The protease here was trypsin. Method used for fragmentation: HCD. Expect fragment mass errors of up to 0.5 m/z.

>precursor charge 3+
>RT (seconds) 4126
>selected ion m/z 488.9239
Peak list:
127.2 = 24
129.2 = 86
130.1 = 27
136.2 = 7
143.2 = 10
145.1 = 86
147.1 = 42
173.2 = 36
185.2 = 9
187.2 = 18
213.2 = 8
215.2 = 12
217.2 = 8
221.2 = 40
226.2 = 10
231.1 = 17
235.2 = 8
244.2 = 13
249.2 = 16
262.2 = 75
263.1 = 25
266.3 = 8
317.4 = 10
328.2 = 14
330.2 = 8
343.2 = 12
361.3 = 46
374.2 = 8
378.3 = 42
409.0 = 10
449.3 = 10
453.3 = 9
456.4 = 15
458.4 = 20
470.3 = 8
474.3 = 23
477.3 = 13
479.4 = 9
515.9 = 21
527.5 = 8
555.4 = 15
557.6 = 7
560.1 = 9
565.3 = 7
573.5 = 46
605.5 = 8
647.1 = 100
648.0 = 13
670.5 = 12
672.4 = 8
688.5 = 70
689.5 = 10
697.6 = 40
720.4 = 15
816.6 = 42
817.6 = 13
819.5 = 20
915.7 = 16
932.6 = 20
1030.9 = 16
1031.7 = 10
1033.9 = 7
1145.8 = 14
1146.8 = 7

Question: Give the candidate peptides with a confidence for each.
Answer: ATFDDVKDVIVDK
Chance of being right: 99%
Could also be: none found

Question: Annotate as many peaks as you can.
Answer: 129.2 -> y1-H2O | 145.1 -> a2 | 147.1 -> y1 | 173.2 -> b2 | 244.2 -> y2-H2O | 262.2 -> y2 | 343.2 -> y3-H2O | 361.3 -> y3 | 409.0 -> y7++ | 456.4 -> y4-H2O | 458.4 -> y8++ | 474.3 -> y4 | 515.9 -> y9++ | 555.4 -> y5-H2O | 573.5 -> y5 | 647.1 -> y11++ | 670.5 -> y6-H2O | 688.5 -> y6 | 689.5 -> y6 iso1 | 697.6 -> y12++ | 816.6 -> y7 | 817.6 -> y7 iso1 | 915.7 -> y8

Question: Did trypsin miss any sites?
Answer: Total missed: 1 (after K7).

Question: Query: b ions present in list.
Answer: b2.

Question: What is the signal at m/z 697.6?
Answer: For m/z 697.6, the assignment is y12++: the last 12 residues (TFDDVKDVIVDK), charge 2+.

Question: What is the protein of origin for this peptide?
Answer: Acyl carrier protein (acpP, Q9RT27), residues 2 to 14.